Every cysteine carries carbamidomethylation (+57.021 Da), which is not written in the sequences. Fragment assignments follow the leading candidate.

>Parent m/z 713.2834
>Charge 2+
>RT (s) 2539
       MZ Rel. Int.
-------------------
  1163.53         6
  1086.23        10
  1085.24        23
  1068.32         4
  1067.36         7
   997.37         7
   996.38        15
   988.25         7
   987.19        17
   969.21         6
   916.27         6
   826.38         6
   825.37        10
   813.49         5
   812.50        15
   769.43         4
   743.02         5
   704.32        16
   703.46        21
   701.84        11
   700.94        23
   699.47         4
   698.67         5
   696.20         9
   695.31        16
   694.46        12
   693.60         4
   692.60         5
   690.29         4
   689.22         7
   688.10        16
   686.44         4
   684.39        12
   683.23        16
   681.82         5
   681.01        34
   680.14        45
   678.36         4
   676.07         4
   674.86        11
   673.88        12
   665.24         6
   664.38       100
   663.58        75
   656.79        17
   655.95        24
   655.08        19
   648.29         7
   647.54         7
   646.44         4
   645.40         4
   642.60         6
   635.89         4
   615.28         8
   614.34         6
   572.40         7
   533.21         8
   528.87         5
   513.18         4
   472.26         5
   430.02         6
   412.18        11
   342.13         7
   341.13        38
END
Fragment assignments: y3 = 341.13 | y4 = 412.18 | y7 = 683.23 | y8 = 812.50 | y10 = 996.38 | y11 = 1163.53 | y12²⁺ = 655.95 | b3 = 430.02 | b6 = 743.02 | b10 = 1085.24 | y11-H3PO4²⁺ = 533.21 | b9-H3PO4 = 916.27 | b10-H3PO4 = 987.19 | b10-H2O = 1067.36 | precursor-H3PO4²⁺ = 664.38 | y8 isotope = 813.49 | b10-H3PO4 isotope = 988.25 | y10 isotope = 997.37 | b10-H2O isotope = 1068.32 | b10 isotope = 1086.23
Candidate sequences:
- DM[+15.9949]S[+79.9663]PSEGDVAPPK | 0.98
PTMs: oxidation on M2 and phosphorylation on S3; Formula: C55H89N14O26PS; Mass error: -0.6 ppm; Matched intensity: 40%; Cleavages seen: 7 of 12; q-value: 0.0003; Protein: Capping protein inhibiting regulator of actin like (Cracdl, E9Q3M9); Protein's organism: Mus musculus

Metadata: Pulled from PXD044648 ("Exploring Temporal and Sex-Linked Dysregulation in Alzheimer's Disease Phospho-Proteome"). Sample from Mus musculus. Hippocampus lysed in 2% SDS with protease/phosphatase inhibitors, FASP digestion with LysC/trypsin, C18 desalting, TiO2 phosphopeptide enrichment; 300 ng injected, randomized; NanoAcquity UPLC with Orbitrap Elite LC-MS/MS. Recorded for this sample: material: hippocampus; time: 9 months of age; extract: TiO2-enriched phosphopeptides. Proteins were cut into peptides with trypsin. Data were collected with CID fragmentation on LTQ Orbitrap Elite. Expect fragment mass errors of up to 0.5 m/z.